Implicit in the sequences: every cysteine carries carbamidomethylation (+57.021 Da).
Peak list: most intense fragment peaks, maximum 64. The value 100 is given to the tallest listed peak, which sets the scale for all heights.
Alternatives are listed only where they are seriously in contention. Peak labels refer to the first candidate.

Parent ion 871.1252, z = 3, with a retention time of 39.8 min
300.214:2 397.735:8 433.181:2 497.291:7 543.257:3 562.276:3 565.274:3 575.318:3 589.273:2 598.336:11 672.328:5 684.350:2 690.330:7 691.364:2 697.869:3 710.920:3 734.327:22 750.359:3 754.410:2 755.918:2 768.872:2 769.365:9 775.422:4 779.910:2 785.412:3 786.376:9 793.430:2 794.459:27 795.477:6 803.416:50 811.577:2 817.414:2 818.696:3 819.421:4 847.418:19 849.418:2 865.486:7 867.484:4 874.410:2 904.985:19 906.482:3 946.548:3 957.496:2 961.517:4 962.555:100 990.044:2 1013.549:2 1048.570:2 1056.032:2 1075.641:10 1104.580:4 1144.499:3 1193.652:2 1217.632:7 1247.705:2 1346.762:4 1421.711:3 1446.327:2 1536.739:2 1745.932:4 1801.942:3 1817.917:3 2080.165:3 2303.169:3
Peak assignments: 497.291 -> y4 | 598.336 -> y5 +T | 794.459 -> y7 +PV | 397.735 -> y7++ | 962.555 -> y9 +PA | 1075.641 -> y10 +L | 1247.705 -> y12 +GD | 697.869 -> y13++ +M(ox) | 754.410 -> y14++ +L | 904.985 -> y17++ +PGF | 961.517 -> y18++ +L | 543.257 -> b6 | 690.330 -> b7 +F | 803.416 -> b8 +L | 957.496 -> b10 +PG | 1421.711 -> b14 | 1536.739 -> b15 +D | 1817.917 -> b18 +LPA | 672.328 -> b7-H2O | 785.412 -> b8-H2O | 775.422 -> a8 | 433.181 -> internal LM(ox)GD | 562.276 -> internal PGFLM(ox)
Proposed sequence: TGANAQFLPGFLM(ox)GDLPAPVTPQPR
Probability: 99%
Modified residues: oxidation on M13
Calculated mass: 2610.3264 Da
Precursor error: +10.5 ppm
Share of listed intensity explained: 62%
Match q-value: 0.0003
From protein: Nucleoporin NUP35 (Nup35, Q8R4R6)
Position in protein: 28-52
Organism: Mus musculus
Measured neutral mass: 2610.354 Da
Order not shown by the fragments: T1-Q6, P9-G10, P17-A18, P19-V20, P22-R25

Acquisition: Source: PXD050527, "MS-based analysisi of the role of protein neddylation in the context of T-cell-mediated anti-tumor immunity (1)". organism=Mus musculus. Sample details: extract: SDS-PAGE lane, in-gel tryptic digest. Digest: trypsin. Acquisition instrument: timsTOF Pro.